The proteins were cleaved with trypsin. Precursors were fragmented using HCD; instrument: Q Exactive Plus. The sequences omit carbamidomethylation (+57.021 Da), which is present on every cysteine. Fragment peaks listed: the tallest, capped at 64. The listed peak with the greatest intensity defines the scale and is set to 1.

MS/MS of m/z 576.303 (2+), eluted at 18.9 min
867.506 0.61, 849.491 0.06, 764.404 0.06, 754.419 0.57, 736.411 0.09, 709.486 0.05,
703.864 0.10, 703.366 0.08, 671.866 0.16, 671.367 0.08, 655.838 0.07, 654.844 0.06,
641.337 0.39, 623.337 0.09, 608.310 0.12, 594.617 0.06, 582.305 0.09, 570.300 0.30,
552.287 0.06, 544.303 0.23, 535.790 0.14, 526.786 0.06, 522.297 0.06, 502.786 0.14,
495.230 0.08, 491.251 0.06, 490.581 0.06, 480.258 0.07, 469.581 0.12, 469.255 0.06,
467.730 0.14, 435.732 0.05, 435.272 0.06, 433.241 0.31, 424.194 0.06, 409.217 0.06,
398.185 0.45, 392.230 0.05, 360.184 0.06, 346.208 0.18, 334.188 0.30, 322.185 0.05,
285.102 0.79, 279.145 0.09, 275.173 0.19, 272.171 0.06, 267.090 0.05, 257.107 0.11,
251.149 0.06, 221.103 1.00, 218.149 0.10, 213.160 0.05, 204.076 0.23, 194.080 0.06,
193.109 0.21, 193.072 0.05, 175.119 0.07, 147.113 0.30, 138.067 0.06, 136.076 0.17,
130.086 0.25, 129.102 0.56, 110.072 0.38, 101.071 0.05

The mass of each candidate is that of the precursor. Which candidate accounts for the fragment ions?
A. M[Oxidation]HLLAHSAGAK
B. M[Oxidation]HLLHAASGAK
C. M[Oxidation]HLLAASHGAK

It's A: M[Oxidation]HLLAHSAGAK.

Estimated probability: 0.99
Assigned peaks:
- Imm-H, 110.072
- y1-H2O+, 129.102
- y1-NH3+, 130.086
- y1+, 147.113
- y2+, 218.149
- b2-CH4SO+, 221.103
- HL internal, 251.149
- a2+, 257.107
- b2-H2O+, 267.090
- y3+, 275.173
- b2+, 285.102
- LAH internal, 322.185
- b3-CH4SO+, 334.188
- y4+, 346.208
- b6++, 360.184
- b3+, 398.185
- LAHS internal, 409.217
- y5+, 433.241
- HLLA internal, 435.272
- b9++, 467.730
- y10++, 502.786
- prec-CH4SO++, 544.303
- y6-H2O+, 552.287
- y6+, 570.300
- b5+, 582.305
- y7+, 641.337
- y8-H2O+, 736.411
- y8+, 754.419
- y9-H2O+, 849.491
- y9+, 867.506